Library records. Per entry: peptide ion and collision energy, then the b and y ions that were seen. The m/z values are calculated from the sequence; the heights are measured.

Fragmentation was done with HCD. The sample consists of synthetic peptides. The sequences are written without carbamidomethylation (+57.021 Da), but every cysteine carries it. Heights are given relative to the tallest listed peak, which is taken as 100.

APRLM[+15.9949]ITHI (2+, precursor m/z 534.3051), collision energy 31
[132.102]=6 <y1+>
[269.161]=93 <y2+>
[293.163]=11 <b5++>
[349.705]=7 <b6++>
[370.208]=18 <y3+>
[400.228]=23 <b7++>
[468.758]=58 <b8++>
[498.787]=6 <y8++>
[585.318]=12 <b5+>
[698.402]=29 <b6+>
[799.449]=100 <b7+>
[936.508]=13 <b8+>

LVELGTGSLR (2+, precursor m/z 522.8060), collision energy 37
[175.119]=13 <y1+>
[213.160]=52 <b2+>
[288.203]=3 <y2+>
[342.202]=18 <b3+>
[375.235]=3 <y3+>
[432.257]=18 <y4+>
[533.304]=12 <y5+>
[590.326]=78 <y6+>
[703.410]=53 <y7+>
[832.452]=100 <y8+>
[931.521]=10 <y9+>

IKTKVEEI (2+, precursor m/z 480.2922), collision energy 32
[132.102]=38 <y1+>
[242.186]=20 <b2+>
[261.145]=8 <y2+>
[343.234]=4 <b3+>
[390.187]=2 <y3+>
[414.745]=16 <b7++>
[423.750]=39 <y7++>
[489.255]=5 <y4+>
[570.397]=5 <b5+>
[617.350]=12 <y5+>
[699.440]=9 <b6+>
[718.398]=100 <y6+>
[828.483]=30 <b7+>
[846.493]=56 <y7+>

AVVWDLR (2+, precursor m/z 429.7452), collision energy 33
[171.113]=38 <b2+>
[175.119]=11 <y1+>
[270.181]=2 <b3+>
[288.203]=100 <y2+>
[344.692]=3 <y5++>
[403.230]=22 <y3+>
[589.309]=54 <y4+>
[688.378]=67 <y5+>
[787.446]=2 <y6+>

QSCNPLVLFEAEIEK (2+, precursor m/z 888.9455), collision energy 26
[147.113]=5 <y1+>
[216.098]=8 <b2+>
[276.155]=8 <y2+>
[376.129]=10 <b3+>
[389.239]=8 <y3+>
[490.171]=20 <b4+>
[518.282]=6 <y4+>
[587.224]=3 <b5+>
[589.319]=10 <y5+>
[644.363]=15 <y11++>
[700.308]=6 <b6+>
[701.385]=3 <y12++>
[718.362]=19 <y6+>
[799.377]=13 <b7+>
[865.430]=48 <y7+>
[912.461]=6 <b8+>
[978.514]=100 <y8+>
[1059.529]=3 <b9+>
[1077.583]=37 <y9+>
[1188.572]=1 <b10+>
[1190.667]=9 <y10+>
[1287.719]=65 <y11+>
[1388.651]=3 <b12+>
[1401.762]=14 <y12+>
[1561.793]=6 <y13+>

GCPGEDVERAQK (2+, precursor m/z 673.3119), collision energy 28
[147.113]=2 <y1+>
[218.059]=12 <b2+>
[501.176]=1 <b5+>
[502.310]=2 <y4+>
[564.786]=100 <y10++>
[631.352]=2 <y5+>
[644.801]=2 <y11++>
[730.421]=3 <y6+>
[845.448]=5 <y7+>
[974.490]=2 <y8+>
[1031.512]=2 <y9+>
[1128.564]=21 <y10+>
[1199.511]=2 <b11+>

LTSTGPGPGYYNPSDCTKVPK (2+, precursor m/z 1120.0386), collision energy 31
[147.113]=7 <y1+>
[215.139]=8 <b2+>
[244.166]=100 <y2+>
[343.234]=18 <y3+>
[403.219]=1 <b4+>
[460.240]=3 <b5+>
[471.329]=5 <y4+>
[572.377]=4 <y5+>
[614.314]=5 <b7+>
[732.407]=15 <y6+>
[768.389]=2 <b9+>
[813.385]=17 <y14++>
[841.896]=5 <y15++>
[847.434]=4 <y7+>
[890.422]=53 <y16++>
[918.933]=29 <y17++>
[931.452]=5 <b10+>
[934.466]=4 <y8+>
[969.457]=11 <y18++>
[998.459]=4 <b19++>
[1012.973]=9 <y19++>
[1031.519]=49 <y9+>
[1063.497]=4 <y20++>
[1094.515]=4 <b11+>
[1145.562]=24 <y10+>
[1208.558]=9 <b12+>
[1308.625]=18 <y11+>
[1471.689]=5 <y12+>
[1507.670]=1 <b15+>
[1528.710]=5 <y13+>
[1625.763]=15 <y14+>
[1682.784]=6 <y15+>
[1779.837]=9 <y16+>
[1836.859]=3 <y17+>
[1896.843]=1 <b18+>
[1995.912]=4 <b19+>

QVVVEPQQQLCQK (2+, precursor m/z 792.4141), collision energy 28
[147.113]=3 <y1+>
[228.134]=35 <b2+>
[275.171]=3 <y2+>
[327.203]=32 <b3+>
[426.271]=11 <b4+>
[435.202]=12 <y3+>
[515.261]=29 <y8++>
[548.286]=8 <y4+>
[555.314]=11 <b5+>
[579.782]=3 <y9++>
[629.316]=2 <y10++>
[676.345]=6 <y5+>
[678.851]=3 <y11++>
[804.403]=6 <y6+>
[932.462]=3 <y7+>
[1029.515]=100 <y8+>
[1158.557]=31 <y9+>
[1257.626]=25 <y10+>
[1356.694]=20 <y11+>

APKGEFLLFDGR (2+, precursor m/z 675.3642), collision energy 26
[169.097]=17 <b2+>
[175.119]=5 <y1+>
[232.140]=56 <y2+>
[297.192]=20 <b3+>
[347.167]=18 <y3+>
[354.214]=6 <b4+>
[483.256]=12 <b5+>
[494.236]=16 <y4+>
[591.319]=100 <y10++>
[607.320]=16 <y5+>
[630.325]=10 <b6+>
[639.846]=77 <y11++>
[720.404]=11 <y6+>
[743.409]=11 <b7+>
[856.493]=10 <b8+>
[867.472]=20 <y7+>
[996.515]=8 <y8+>
[1003.561]=8 <b9+>
[1053.536]=47 <y9+>
[1118.588]=19 <b10+>
[1175.609]=1 <b11+>
[1181.631]=17 <y10+>

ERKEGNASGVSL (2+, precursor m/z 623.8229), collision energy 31
[132.102]=11 <y1+>
[219.134]=100 <y2+>
[286.151]=5 <b2+>
[318.202]=6 <y3+>
[393.199]=5 <b7++>
[414.246]=5 <b3+>
[436.715]=10 <b8++>
[462.256]=6 <y5+>
[465.225]=36 <b9++>
[514.760]=94 <b10++>
[543.289]=8 <b4+>
[558.276]=60 <b11++>
[559.302]=9 <y11++>
[600.310]=6 <b5+>
[714.353]=10 <b6+>
[785.390]=22 <b7+>
[872.422]=16 <b8+>
[929.444]=33 <b9+>
[1028.512]=59 <b10+>
[1115.544]=3 <b11+>

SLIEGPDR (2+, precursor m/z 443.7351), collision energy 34
[175.119]=33 <y1+>
[201.123]=37 <b2+>
[287.135]=2 <y5++>
[314.207]=3 <b3+>
[387.199]=6 <y3+>
[444.220]=100 <y4+>
[573.263]=61 <y5+>
[686.347]=54 <y6+>

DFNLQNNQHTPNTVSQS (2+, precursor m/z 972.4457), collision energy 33
[106.050]=3 <y1+>
[234.108]=24 <y2+>
[263.103]=56 <b2+>
[321.140]=36 <y3+>
[377.146]=100 <b3+>
[420.209]=3 <y4+>
[490.230]=35 <b4+>
[521.257]=3 <y5+>
[556.249]=1 <b9++>
[618.288]=6 <b5+>
[712.321]=3 <b12++>
[732.352]=25 <y7+>
[762.845]=6 <b13++>
[833.400]=6 <y8+>
[846.374]=6 <b7+>
[970.459]=7 <y9+>
[974.433]=7 <b8+>
[1098.517]=1 <y10+>
[1111.492]=12 <b9+>
[1212.560]=28 <y11+>
[1309.592]=4 <b11+>
[1326.603]=6 <y12+>

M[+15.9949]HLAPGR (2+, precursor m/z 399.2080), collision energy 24
[175.119]=6 <y1+>
[285.102]=45 <b2+>
[325.690]=28 <y6++>
[329.193]=34 <y3+>
[398.186]=25 <b3+>
[400.230]=72 <y4+>
[469.223]=10 <b4+>
[513.314]=100 <y5+>
[650.373]=11 <y6+>